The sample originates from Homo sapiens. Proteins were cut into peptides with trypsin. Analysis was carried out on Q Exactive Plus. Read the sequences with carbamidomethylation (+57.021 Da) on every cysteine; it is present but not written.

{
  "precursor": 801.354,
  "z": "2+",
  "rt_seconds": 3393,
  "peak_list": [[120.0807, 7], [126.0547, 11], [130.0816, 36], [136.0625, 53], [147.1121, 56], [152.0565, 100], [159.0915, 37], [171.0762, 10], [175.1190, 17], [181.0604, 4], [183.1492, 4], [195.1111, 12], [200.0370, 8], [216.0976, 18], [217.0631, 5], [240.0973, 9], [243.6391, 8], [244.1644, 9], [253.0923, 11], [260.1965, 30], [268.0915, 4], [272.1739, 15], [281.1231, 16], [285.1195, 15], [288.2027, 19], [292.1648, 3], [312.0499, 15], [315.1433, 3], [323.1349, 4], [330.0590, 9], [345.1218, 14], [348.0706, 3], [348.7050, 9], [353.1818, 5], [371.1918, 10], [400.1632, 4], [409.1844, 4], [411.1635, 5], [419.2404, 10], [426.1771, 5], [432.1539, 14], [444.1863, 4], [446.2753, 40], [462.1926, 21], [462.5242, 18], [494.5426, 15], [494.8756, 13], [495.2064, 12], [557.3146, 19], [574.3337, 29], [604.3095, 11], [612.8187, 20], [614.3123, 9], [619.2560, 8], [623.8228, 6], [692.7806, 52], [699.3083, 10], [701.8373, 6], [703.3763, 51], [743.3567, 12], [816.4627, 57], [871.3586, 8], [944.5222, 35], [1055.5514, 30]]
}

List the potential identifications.
* TNS[Phospho]M[Oxidation]QQLEQWIK | 0.98

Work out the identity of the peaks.
147.1121 (y_1+), 159.0915 (Imm-W), 216.0976 (b_2+), 260.1965 (y_2+), 285.1195 (b_3-H3PO4+), 353.1818 (internal QLE-H2O), 371.1918 (internal QLE), 426.1771 (internal EQW-H2O), 432.1539 (b_4-H3PO4+), 444.1863 (internal EQW), 446.2753 (y_3+), 574.3337 (y_4+), 701.8373 (y_11-H3PO4++), 703.3763 (y_5+), 816.4627 (y_6+), 944.5222 (y_7+), 1055.5514 (y_8-NH3+)

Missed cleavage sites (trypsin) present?
Zero missed sites.

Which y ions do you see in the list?
y1, y2, y3, y4, y5, y6 and y7.

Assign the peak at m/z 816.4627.
The peak at m/z 816.4627 is y_6+: the last 6 residues (LEQWIK), charge 1+.

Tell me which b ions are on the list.
b2.